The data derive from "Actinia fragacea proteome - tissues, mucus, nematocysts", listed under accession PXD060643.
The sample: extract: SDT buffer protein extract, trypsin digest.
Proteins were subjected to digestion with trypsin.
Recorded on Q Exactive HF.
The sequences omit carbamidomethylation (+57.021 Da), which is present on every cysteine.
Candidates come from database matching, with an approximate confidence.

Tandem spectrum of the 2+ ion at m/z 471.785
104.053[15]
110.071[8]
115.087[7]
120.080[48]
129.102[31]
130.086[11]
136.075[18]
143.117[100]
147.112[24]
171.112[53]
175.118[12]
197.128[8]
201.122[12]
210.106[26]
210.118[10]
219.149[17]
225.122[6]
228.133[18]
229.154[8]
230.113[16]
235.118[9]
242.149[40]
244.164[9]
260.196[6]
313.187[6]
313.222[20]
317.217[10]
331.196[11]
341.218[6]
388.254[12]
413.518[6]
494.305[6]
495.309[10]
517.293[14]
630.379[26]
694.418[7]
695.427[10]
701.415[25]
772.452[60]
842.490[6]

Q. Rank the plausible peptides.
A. GIAAIEAGLK
Certainty: 99%
Also possible: none close

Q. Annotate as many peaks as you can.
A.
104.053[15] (unassigned)
110.071[8] (unassigned)
115.087[7] (unassigned)
120.080[48] (unassigned)
129.102[31] (y1-H2O)
130.086[11] (y1-NH3)
136.075[18] (unassigned)
143.117[100] (a2)
147.112[24] (y1)
171.112[53] (b2)
175.118[12] (unassigned)
197.128[8] (unassigned)
201.122[12] (unassigned)
210.106[26] (unassigned)
210.118[10] (unassigned)
219.149[17] (unassigned)
225.122[6] (unassigned)
228.133[18] (unassigned)
229.154[8] (unassigned)
230.113[16] (unassigned)
235.118[9] (unassigned)
242.149[40] (b3)
244.164[9] (unassigned)
260.196[6] (y2)
313.187[6] (b4)
313.222[20] (unassigned)
317.217[10] (y3)
331.196[11] (unassigned)
341.218[6] (unassigned)
388.254[12] (y4)
413.518[6] (unassigned)
494.305[6] (unassigned)
495.309[10] (unassigned)
517.293[14] (y5)
630.379[26] (y6)
694.418[7] (unassigned)
695.427[10] (unassigned)
701.415[25] (y7)
772.452[60] (y8)
842.490[6] (unassigned)

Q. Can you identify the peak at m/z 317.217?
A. Ion: y3. m/z: 317.217. Corresponds to the last 3 residues (GLK), charge 1+.

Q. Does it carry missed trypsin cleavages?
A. None.

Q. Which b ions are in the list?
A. b2, b3 and b4.